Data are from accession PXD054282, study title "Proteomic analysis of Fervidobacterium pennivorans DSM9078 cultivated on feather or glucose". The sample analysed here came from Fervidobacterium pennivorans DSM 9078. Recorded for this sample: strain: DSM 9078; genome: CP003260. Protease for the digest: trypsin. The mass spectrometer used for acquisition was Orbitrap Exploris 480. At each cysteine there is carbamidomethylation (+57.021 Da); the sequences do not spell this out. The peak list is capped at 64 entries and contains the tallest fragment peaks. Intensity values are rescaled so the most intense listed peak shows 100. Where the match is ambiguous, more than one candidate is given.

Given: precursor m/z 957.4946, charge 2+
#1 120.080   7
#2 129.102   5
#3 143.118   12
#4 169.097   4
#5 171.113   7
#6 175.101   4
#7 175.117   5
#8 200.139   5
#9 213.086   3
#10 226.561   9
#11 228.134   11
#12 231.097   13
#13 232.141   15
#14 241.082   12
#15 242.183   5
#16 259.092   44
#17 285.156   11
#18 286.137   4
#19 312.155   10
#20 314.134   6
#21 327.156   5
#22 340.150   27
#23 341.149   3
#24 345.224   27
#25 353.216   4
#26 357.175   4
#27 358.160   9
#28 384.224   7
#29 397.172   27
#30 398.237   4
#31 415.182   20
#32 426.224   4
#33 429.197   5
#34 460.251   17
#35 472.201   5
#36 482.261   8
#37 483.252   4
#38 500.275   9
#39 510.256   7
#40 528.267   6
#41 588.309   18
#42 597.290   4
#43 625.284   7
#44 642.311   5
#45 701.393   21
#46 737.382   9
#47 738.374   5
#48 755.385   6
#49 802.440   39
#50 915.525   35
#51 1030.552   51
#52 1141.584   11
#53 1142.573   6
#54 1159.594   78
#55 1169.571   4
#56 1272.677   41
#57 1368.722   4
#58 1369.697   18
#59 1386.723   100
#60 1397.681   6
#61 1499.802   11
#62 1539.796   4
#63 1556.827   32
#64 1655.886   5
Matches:
- EEVGINLEDLTLQDLGR [99%]
Modifications: none | Chemical formula: C81H136N22O31 | Theoretical neutral mass: 1912.9742 Da | Mass error: +0.2 ppm | Backbone bonds with an ion: 15 of 16 | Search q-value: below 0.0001 | Neutral mass: 1912.975 Da | Peptide ends: one end was not made by the enzyme
Fragment ions:
- 143.118: internal GI-CO
- 171.113: internal GI
- 175.117: y1
- 200.139: internal IN-CO
- 228.134: internal IN
- 231.097: a2
- 232.141: y2
- 241.082: b2-H2O
- 259.092: b2
- 285.156: internal GIN
- 340.150: b3-H2O
- 345.224: y3
- 357.175: internal NLE
- 358.160: b3
- 384.224: internal VGIN
- 397.172: b4-H2O
- 398.237: internal GINL
- 415.182: b4
- 460.251: y4
- 472.201: internal NLED
- 500.275: a5
- 510.256: b5-H2O
- 528.267: b5
- 588.309: y5
- 625.284: b6-NH3
- 642.311: b6
- 701.393: y6
- 737.382: b7-H2O
- 755.385: b7
- 802.440: y7
- 915.525: y8
- 1030.552: y9
- 1141.584: y10-H2O
- 1142.573: y10-NH3
- 1159.594: y10
- 1272.677: y11
- 1368.722: y12-H2O
- 1369.697: y12-NH3
- 1386.723: y12
- 1499.802: y13
- 1539.796: y14-NH3
- 1556.827: y14
- 1655.886: y15